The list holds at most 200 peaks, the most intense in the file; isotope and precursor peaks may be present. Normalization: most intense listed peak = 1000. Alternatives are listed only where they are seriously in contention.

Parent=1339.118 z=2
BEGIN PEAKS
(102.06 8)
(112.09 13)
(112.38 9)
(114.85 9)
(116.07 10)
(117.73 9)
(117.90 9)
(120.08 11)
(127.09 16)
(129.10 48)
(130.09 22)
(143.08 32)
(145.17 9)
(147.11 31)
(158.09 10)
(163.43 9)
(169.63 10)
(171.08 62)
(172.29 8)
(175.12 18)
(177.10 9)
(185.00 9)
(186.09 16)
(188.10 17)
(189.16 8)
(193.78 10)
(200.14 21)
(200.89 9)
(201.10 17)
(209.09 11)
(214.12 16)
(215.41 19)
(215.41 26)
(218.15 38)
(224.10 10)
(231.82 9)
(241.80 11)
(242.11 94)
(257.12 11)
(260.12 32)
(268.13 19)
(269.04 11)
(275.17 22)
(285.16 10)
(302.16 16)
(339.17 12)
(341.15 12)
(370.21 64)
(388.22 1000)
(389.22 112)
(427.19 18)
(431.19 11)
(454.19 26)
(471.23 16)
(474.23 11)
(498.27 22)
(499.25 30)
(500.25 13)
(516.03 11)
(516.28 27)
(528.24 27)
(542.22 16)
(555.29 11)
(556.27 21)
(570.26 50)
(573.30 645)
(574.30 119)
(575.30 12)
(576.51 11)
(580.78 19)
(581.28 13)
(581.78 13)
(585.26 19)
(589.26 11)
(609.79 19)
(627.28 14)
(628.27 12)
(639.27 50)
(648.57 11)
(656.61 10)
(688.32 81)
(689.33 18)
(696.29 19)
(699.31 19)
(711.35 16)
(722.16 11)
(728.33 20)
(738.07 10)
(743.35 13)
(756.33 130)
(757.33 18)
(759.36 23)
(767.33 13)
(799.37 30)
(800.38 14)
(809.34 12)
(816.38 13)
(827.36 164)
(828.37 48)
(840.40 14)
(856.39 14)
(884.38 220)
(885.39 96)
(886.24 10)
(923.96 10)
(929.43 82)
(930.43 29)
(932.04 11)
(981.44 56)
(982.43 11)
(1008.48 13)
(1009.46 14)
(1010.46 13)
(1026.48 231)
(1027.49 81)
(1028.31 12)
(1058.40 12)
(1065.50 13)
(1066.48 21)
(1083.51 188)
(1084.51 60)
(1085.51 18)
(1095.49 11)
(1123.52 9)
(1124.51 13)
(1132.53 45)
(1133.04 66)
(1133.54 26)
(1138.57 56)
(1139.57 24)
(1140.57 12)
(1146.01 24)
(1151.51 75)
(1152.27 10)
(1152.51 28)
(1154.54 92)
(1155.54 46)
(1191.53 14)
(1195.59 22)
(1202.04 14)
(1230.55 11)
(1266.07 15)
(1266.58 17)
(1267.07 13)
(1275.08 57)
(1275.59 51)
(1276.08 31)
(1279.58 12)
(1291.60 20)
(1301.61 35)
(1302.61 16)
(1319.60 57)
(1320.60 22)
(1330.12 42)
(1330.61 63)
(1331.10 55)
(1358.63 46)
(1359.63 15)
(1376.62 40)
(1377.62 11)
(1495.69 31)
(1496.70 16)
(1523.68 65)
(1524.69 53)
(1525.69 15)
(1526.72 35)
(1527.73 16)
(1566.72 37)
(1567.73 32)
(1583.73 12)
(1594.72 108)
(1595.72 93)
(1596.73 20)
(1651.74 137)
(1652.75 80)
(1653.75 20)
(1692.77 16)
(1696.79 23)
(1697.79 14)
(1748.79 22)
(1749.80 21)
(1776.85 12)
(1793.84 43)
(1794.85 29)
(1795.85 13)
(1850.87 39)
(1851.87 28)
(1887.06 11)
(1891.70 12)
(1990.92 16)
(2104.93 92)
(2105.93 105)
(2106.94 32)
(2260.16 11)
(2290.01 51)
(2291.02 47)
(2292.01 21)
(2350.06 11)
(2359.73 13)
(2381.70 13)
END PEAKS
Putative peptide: GAP[Oxidation]GDRGEAGPP[Oxidation]GPAGFAGPP[Oxidation]GADGQP[Oxidation]GAK (very likely)
Calculated monoisotopic mass: 2676.2164 Da
Bond coverage: 26 of 29
Protein match: Collagen alpha-1(I) chain (Col1a1, P11087)
Order taken from the database: G1-A2, G4-D5, P14-A15
Marked peaks: y1 = 147.11, y2 = 218.15, y3 = 275.17, y4 = 388.22, y5 = 516.28, y6 = 573.30, y7 = 688.32, y8 = 759.36, y9 = 816.38, y10 = 929.43, y11 = 1026.48, y12 = 1083.51, y13 = 1154.54, y14 = 1301.61, y15 = 1358.63, y17 = 1526.72, y18 = 1583.73, y19 = 1696.79, y20 = 1793.84, y21 = 1850.87, y25++ = 1132.53, y28++ = 1275.08, b3 = 242.11, b6 = 570.26, b7 = 627.28, b8 = 756.33, b9 = 827.36, b10 = 884.38, b11 = 981.44, b13 = 1151.51, b15 = 1319.60, b16 = 1376.62, b17 = 1523.68, b18 = 1594.72, b19 = 1651.74, b20 = 1748.79, b24 = 2104.93, b26 = 2290.01, b27++ = 1202.04, b28++ = 1230.55, b29++ = 1266.07, y1-H2O = 129.10, y1-NH3 = 130.09, y2-H2O = 200.14, y4-H2O = 370.21, y5-NH3 = 499.25, y6-NH3 = 556.27, y11-H2O = 1008.48, y11-NH3 = 1009.46, y12-H2O = 1065.50, y12-NH3 = 1066.48, y18-NH3 = 1566.72, b3-H2O = 224.10, a3 = 214.12, a8 = 728.33, a9 = 799.37, a10 = 856.39, a13 = 1123.52, a15 = 1291.60, a17 = 1495.69, parent-H2O++ = 1330.12, P[Oxidation]G-CO internal = 143.08, GQ-CO internal = 158.09, P[Oxidation]G internal = 171.08, GQ internal = 186.09, GPP[Oxidation] internal = 268.13, AGPP[Oxidation] internal = 339.17, PP[Oxidation]GAD internal = 454.19, P[Oxidation]GADGQ internal = 542.22, P[Oxidation]GDRGE internal = 628.27, R-NH3 immonium = 112.09, F immonium = 120.08, y4 isotope = 389.22, y5-NH3 isotope = 500.25, y6 isotope = 574.30, y6 2nd isotope = 575.30, y7 isotope = 689.33, b8 isotope = 757.33, a9 isotope = 800.38, b9 isotope = 828.37, b10 isotope = 885.39, y10 isotope = 930.43, b11 isotope = 982.43, y11-NH3 isotope = 1010.46, y11 isotope = 1027.49, y12 isotope = 1084.51, y12 2nd isotope = 1085.51, y25++ isotope = 1133.04, y25++ 2nd isotope = 1133.54, b13 isotope = 1152.51, y13 isotope = 1155.54, b29++ isotope = 1266.58, b29++ 2nd isotope = 1267.07, y28++ isotope = 1275.59, y28++ 2nd isotope = 1276.08, y14 isotope = 1302.61, b15 isotope = 1320.60, parent-H2O++ isotope = 1330.61, parent-H2O++ 2nd isotope = 1331.10, y15 isotope = 1359.63, b16 isotope = 1377.62, a17 isotope = 1496.70, b17 isotope = 1524.69, b17 2nd isotope = 1525.69, y17 isotope = 1527.73, y18-NH3 isotope = 1567.73, b18 isotope = 1595.72, b18 2nd isotope = 1596.73, b19 isotope = 1652.75, b19 2nd isotope = 1653.75, y19 isotope = 1697.79, b20 isotope = 1749.80, y20 isotope = 1794.85, y20 2nd isotope = 1795.85, y21 isotope = 1851.87, b24 isotope = 2105.93, b24 2nd isotope = 2106.94, b26 isotope = 2291.02

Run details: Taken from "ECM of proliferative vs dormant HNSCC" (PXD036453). Species listed for the study: Homo sapiens and Mus musculus. Experimental condition: strain: HEp3; material: tumor xenograft; health: head and neck squamous cell carcinoma; tumor state: proliferative; extract: decellularized ECM-enriched insoluble fraction. Proteins were proteolysed with trypsin. Data were collected on LTQ Orbitrap Velos.